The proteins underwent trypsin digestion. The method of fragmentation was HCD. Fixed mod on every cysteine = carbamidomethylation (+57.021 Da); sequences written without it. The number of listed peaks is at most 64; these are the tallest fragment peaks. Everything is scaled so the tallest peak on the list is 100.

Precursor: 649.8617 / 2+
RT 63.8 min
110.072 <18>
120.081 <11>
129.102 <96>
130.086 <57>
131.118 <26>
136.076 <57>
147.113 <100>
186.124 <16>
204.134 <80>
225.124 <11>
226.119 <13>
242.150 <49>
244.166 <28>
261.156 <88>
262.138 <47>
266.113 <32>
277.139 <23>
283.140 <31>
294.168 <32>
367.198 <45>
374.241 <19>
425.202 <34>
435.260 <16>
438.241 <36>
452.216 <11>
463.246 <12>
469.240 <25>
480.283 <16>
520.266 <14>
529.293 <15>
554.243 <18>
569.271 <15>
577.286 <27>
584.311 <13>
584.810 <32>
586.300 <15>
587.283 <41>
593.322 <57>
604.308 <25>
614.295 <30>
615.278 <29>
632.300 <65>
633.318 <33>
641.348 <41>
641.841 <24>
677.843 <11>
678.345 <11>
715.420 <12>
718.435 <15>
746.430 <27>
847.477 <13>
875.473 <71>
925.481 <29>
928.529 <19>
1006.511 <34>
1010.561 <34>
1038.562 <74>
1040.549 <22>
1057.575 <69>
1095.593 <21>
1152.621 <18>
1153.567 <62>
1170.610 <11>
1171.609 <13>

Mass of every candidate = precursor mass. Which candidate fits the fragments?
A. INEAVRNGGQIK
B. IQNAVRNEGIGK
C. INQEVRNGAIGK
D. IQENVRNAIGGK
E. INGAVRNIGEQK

Option D.

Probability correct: 99%
What each peak is:
147.113  y1
129.102  y1-H2O
261.156  y3
204.134  y2
1038.562  b9
1057.575  y10
130.086  y1-NH3
593.322  y11++
242.150  b2
641.348  p-NH3++
584.810  y11-NH3++
925.481  b8
1040.549  y10-NH3
1095.593  b10
928.529  y9
374.241  y4
1152.621  b11
186.124  y2-H2O
529.293  y10++
584.311  b5
463.246  b8++
715.420  y7
225.124  b2-NH3